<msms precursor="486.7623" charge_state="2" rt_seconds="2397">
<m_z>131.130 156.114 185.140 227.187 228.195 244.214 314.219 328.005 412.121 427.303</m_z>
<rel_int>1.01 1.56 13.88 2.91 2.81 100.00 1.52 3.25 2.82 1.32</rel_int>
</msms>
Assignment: LNIEMQPK (60%)
Observed mass: 971.510 Da
Fragment matches: none

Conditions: The origin of the sample is Mus musculus. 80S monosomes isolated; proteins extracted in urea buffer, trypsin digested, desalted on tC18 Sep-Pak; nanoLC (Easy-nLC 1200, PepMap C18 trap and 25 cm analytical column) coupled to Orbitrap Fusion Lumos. Conditions of this sample: material: testis; time: 4 weeks postnatal; extract: 80S ribosome (monosome) proteins. Proteins were digested with trypsin. MS2 spectra: HCD, acquired on Orbitrap Fusion Lumos.